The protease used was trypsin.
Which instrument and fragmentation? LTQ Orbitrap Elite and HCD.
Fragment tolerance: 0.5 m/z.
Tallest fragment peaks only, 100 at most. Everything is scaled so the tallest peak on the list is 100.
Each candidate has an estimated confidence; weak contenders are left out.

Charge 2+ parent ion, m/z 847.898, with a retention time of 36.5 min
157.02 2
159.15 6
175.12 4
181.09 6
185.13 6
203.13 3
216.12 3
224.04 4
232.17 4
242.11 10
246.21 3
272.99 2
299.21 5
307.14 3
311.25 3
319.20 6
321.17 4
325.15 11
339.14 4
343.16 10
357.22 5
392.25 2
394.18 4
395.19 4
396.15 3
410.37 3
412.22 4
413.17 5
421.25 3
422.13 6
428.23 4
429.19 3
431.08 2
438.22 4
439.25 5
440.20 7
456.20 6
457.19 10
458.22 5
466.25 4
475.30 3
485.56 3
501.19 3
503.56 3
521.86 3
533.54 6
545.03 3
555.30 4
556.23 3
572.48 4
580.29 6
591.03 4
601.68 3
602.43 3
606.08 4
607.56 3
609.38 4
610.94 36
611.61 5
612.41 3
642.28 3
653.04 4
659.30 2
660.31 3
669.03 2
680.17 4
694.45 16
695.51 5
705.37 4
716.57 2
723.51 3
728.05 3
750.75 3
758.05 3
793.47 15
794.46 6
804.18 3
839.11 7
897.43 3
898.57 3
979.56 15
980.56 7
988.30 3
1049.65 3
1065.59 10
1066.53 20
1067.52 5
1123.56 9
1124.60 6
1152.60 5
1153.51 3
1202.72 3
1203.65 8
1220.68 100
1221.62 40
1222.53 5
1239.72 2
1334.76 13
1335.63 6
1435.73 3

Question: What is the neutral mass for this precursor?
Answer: The m/z less the proton mass (1.00728), all multiplied by 2, is 1693.781 Da.

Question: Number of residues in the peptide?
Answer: Length: 16 residues.

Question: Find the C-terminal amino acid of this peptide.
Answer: Residue: arginine (R).

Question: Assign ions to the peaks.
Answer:
ion	m/z
y1	175.12
b3-H2O	242.11
y3	319.20
b4-H2O	343.16
b5-H2O	457.19
y4	466.25
b5	475.30
b6-NH3	555.30
y5	580.29
y11^2	610.94
y6	694.45
y6 iso1	695.51
y7	793.47
y7 iso1	794.46
y8	979.56
y8 iso1	980.56
y9	1066.53
y9 iso1	1067.52
y10	1123.56
y10 iso1	1124.60
y11-H2O	1202.72
y11-NH3	1203.65
y11	1220.68
y11 iso1	1221.62
y12	1334.76
y12 iso1	1335.63

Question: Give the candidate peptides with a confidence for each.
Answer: GTTTNPGSWVNNFSGR (very strong)

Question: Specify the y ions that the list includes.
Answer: y1, y3, y4, y5, y6, y7, y8, y9, y10, y11 and y12.

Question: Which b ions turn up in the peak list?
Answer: b5.

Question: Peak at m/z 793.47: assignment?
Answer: The ion y7 accounts for m/z 793.47: the last 7 residues (VNNFSGR), charge 1+.